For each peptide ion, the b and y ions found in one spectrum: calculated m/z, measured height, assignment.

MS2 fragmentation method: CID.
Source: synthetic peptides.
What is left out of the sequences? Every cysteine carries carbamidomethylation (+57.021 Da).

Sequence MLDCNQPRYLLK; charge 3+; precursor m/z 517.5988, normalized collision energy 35
245.132	7	b2
360.159	2	b3
395.253	3	y6^2+
508.226	4	b8^2+
596.319	15	y9^2+
646.300	2	b10^2+
653.832	100	y10^2+
692.445	2	y5
702.842	3	b11^2+
710.374	75	y11^2+

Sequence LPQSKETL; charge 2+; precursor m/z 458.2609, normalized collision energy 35
211.144	4	b2
233.150	2	y2
339.203	1	b3
353.193	11	y6^2+
392.714	15	b7^2+
401.719	100	y7^2+
426.235	14	b4
490.287	1	y4
554.330	1	b5
577.319	8	y5
683.372	2	b6
705.378	11	y6
784.420	3	b7
802.430	6	y7

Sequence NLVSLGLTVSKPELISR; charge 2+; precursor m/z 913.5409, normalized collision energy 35
262.151	2	y2
327.203	8	b3
375.235	5	y3
414.235	4	b4
488.319	15	y4
527.319	2	b5
565.332	3	y10^2+
584.340	5	b6
617.362	4	y5
621.874	3	y11^2+
650.385	12	y12^2+
669.885	3	b13^2+
697.424	10	b7
706.927	14	y13^2+
714.414	100	y6
726.427	1	b14^2+
750.443	41	y14^2+
782.969	2	b15^2+
798.472	12	b8
799.977	19	y15^2+
842.509	37	y7
856.519	5	y16^2+
897.540	7	b9
929.541	94	y8
984.572	6	b10
1028.610	50	y9
1112.667	8	b11
1129.658	85	y10
1242.742	21	y11
1299.763	77	y12
1338.763	5	b13
1412.847	10	y13
1451.847	3	b14
1499.879	26	y14
1564.931	4	b15
1598.948	6	y15
1651.963	1	b16